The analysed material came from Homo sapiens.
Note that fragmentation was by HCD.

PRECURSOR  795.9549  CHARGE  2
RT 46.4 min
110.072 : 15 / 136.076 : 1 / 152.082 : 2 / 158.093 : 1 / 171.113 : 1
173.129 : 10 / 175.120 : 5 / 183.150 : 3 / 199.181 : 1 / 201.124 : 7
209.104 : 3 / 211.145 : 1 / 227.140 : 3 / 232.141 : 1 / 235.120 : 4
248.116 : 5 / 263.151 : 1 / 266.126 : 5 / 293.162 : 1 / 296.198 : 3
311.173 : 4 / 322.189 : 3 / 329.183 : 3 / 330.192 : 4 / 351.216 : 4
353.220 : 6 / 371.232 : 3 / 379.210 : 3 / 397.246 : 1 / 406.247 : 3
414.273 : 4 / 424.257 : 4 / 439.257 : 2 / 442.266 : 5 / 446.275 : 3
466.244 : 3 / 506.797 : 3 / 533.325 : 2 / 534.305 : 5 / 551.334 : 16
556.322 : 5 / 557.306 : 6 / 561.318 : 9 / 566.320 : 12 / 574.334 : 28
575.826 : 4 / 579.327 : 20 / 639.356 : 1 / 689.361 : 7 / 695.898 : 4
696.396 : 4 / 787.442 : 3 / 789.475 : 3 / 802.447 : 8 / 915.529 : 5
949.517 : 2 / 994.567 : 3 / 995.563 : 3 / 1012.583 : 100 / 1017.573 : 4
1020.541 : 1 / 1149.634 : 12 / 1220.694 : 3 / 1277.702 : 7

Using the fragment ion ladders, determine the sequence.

At charge 2+, a precursor m/z of 795.9549 gives a neutral mass of 1589.895 Da.

In the y series, reading runs from the C-terminus and begins at water plus a proton (19.018):
y1 175.120: +156.102 = R
y2 232.141: +57.021 = G
y4 446.275: +214.134 = a gap (could be L/I + T, in either order)
y5 574.334: +128.059 = Q
y6 689.361: +115.027 = maybe D
y7 802.447: +113.086 = L/I
y8 915.529: +113.082 = L/I
y9 1012.583: +97.054 = P
y10 1149.634: +137.051 = H
y ion 1277.702: +128.068 = a gap (could be Q, or A + G, in either order)
Remainder from the last y ion to MH+: 313.20 = a gap that this step does not resolve

b series from the N-terminal end, starting value H+ (1.007):
b2 201.124: +200.117 = a gap (could be L/I + S, or T + V, in either order)
b4 371.232: +170.108 = a gap (could be A + V, or G + L/I, in either order)
b5 442.266: +71.034 = A
b6 579.327: +137.061 = H
b8 789.475: +210.148 = a gap (could be L/I + P, in either order)
b10 1017.573: +228.098 = a gap (could be D + L/I, or E + V, or M + P, or N + N, in either order)

Joining the ladders at b 201.124 and y 1277.702: 113.08 = L/I
Joining the ladders at b 371.232 and y 1277.702: 57.02 = G

Combined: <gap 200.117>LGAHPLL<gap 115.027>Q<gap 214.134>GR. These steps give only the mass of each gap. L = Leu or Ile.

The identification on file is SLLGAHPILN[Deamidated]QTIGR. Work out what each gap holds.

200.117 Da is SL, whose residues add up to 200.116.
115.027 Da is N[Deamidated], whose residues add up to 115.027.
214.134 Da is TI, whose residues add up to 214.132.
Whole peptide: calculated 1589.889 Da, measured 1589.895.

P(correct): 0.99
Matched peaks: y9 (1012.58), y5 (574.33), b6 (579.33), a6 (551.33), Imm-H (110.07), y10-18(2+) (566.32), y10 (1149.63), a2 (173.13), b6-18 (561.32), y7 (802.45), y12 (1277.70), y6 (689.36), b2 (201.12), y5-17 (557.31), b4-18 (353.22), y1 (175.12), int(GAH) (266.13), y8 (915.53), b5 (442.27), y5-18 (556.32), y13(2+) iso1 (696.40), y13(2+) (695.90), int(HP) (235.12), b10 (1017.57), b5-18 (424.26), a5 (414.27), y9(2+) (506.80), y11 (1220.69), int(LGAH) (379.21), precursor-17(2+) (787.44), b8 (789.48), int(AH) (209.10), y9-17 (995.56), b4 (371.23), int(PI-28) (183.15), y4 (446.28), b3-18 (296.20), y9-18 (994.57), int(PILN[Deamidated]) (439.26), int(PI) (211.15), y2 (232.14), y12(2+) (639.36), y1-17 (158.09), int(LG) (171.11)